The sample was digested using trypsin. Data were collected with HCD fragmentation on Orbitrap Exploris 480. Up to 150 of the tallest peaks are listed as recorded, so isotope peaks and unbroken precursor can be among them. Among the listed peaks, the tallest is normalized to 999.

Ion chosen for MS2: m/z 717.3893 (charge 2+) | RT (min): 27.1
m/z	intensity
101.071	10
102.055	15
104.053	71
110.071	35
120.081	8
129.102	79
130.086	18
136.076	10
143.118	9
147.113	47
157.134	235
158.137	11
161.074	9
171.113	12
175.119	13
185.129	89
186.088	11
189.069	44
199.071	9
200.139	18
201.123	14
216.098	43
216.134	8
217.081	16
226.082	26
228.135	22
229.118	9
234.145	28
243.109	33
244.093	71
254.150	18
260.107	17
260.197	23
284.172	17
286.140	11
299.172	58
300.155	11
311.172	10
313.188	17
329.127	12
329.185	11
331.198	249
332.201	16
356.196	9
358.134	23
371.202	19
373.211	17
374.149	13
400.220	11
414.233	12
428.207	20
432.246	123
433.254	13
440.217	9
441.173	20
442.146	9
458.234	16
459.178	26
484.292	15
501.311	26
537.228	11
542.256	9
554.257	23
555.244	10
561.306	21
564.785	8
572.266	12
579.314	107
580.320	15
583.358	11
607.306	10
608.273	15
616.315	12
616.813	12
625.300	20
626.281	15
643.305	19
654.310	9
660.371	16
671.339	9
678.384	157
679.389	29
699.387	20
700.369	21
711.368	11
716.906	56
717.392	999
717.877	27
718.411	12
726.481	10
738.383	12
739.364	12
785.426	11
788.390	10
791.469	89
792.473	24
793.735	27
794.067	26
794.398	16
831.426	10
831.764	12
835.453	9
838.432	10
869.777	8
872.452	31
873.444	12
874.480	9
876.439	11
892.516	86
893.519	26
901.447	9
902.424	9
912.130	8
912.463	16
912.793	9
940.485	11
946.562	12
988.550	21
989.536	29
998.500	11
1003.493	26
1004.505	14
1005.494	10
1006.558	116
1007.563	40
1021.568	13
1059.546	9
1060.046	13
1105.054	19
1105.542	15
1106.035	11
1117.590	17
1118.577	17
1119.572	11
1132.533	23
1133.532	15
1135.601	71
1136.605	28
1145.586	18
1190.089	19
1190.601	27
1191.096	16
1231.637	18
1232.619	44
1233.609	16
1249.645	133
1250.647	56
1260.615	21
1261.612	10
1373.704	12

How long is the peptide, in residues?
Peptide length = 13 residues.

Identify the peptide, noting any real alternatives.
AINENTIVFTPSK
Certainty: 0.99
Competing matches: n/a

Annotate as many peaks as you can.
y1 147.113
y2 234.145
y3 331.198
y4 432.246
y5 579.314
y6 678.384
y7 791.469
y8 892.516
y9 1006.558
y10 1135.601
y11 1249.645
b2 185.129
b3 299.172
b5 542.256
b6 643.305
y1-H2O 129.102
y1-NH3 130.086
y2-H2O 216.134
y3-H2O 313.188
y4-H2O 414.233
y5-H2O 561.306
y6-H2O 660.371
y9-H2O 988.550
y9-NH3 989.536
y10-H2O 1117.590
y10-NH3 1118.577
y11-H2O 1231.637
y11-NH3 1232.619
y11-H2O^2 616.315
y11-NH3^2 616.813
b6-H2O 625.300
b6-NH3 626.281
b7-H2O 738.383
b7-NH3 739.364
b8-NH3 838.432
a2 157.134
IN-CO internal 200.139
NT internal 216.098
NE-H2O internal 226.082
IN internal 228.135
NE internal 244.093
TPS internal 286.140
NTI-H2O internal 311.172
NTI internal 329.185
NEN internal 358.134
imm(E) 102.055
imm(F) 120.081
a2 isotope 158.137
y3 isotope 332.201
y5 isotope 580.320
y6 isotope 679.389
y7 isotope 792.473
y8 isotope 893.519
y9 isotope 1007.563
y10-NH3 isotope 1119.572
y10 isotope 1136.605
y11 isotope 1250.647

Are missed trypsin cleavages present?
None.

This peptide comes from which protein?
Alpha-2-macroglobulin domain protein (Celly_1124, F0RFK4, Cellulophaga lytica), residues 85 to 97.